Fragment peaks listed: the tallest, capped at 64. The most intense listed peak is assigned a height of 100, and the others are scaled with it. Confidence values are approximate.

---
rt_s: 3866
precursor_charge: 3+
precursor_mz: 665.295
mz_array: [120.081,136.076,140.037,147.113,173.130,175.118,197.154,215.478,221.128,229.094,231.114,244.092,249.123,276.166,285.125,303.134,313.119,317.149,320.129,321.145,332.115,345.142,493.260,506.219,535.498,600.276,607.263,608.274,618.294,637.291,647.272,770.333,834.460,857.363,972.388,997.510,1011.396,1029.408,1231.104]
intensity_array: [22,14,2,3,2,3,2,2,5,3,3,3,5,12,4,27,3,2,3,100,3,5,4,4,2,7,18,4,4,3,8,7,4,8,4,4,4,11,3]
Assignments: 175.12 -> y1 | 276.17 -> y2 | 506.22 -> y4 | 607.26 -> y5 | 770.33 -> y6 | 857.36 -> y7 | 972.39 -> y8 | 1029.41 -> y9 | 1011.40 -> y9-18 | 600.28 -> b5-18 | 249.12 -> a2 | 120.08 -> F immonium | 136.08 -> Y immonium
Plausible peptides:
1. EFNNLVTFGDSYTDDTR, firm
Modified residues: none
Calculated monoisotopic mass: 1992.8701 Da
Bonds covered: 8 of 16
Observed mass: 1992.863 Da
Order taken from the database: E1-F8

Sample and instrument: The study's record names Lathyrus oleraceus and Aspergillus oryzae RIB40. Cleaved with trypsin. The experiment used Orbitrap Exploris 480 as its mass spectrometer.